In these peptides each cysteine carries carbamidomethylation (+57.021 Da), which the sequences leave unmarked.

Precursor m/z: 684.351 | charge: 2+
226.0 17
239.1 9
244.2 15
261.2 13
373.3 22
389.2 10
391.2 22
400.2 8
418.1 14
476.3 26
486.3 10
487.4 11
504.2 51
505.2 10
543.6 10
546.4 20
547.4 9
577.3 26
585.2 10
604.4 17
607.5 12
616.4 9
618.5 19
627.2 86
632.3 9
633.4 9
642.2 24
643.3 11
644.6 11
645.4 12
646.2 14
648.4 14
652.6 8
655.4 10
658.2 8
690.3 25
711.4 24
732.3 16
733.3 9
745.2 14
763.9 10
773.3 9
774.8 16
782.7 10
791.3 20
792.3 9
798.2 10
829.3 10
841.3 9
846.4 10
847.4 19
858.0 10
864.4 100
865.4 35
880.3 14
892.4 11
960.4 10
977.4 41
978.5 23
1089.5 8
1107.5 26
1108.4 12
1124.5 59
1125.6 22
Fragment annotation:
261.2	y(2) +KN
389.2	y(3) +Q
577.3	y(5) +TS
864.4	y(7) +WT
977.4	y(8) +L
1124.5	y(9) +F
627.2	y(10) 2+ +K
391.2	b(3) +DKF
504.2	b(4) +L
690.3	b(5) +W
791.3	b(6) +T
892.4	b(7) +T
1107.5	b(9) +SQ
846.4	y(7)-H2O
847.4	y(7)-NH3
960.4	y(8)-NH3
226.0	b(2)-H2O
486.3	b(4)-H2O
773.3	b(6)-H2O
1089.5	b(9)-H2O
476.3	y(4) or a(4)
505.2	b(4) iso1
792.3	b(6) iso1
865.4	y(7) iso1
978.5	y(8) iso1
1108.4	b(9) iso1
1125.6	y(9) iso1
Best hit: DKFLWTTSQKN, probability 99%
Chemical formula: C62H94N16O19
Backbone bonds with an ion: 9 of 10
Protein match: La protein homolog (sla1, P87058)
Location: 83-93
Organism: Schizosaccharomyces pombe
Order not shown by the fragments: K10-N11

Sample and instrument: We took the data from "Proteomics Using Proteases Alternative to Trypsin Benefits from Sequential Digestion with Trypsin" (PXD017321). The biological source of the sample is Schizosaccharomyces pombe OY26. Recorded for this sample: strain: oy26; material: whole cell lysate; extract: in-gel digest with AspN. Digestion enzyme: Asp-N. Instrument: LTQ Orbitrap Elite (fragmentation by CID). Low-resolution MS/MS; allow 0.5 m/z on fragment masses.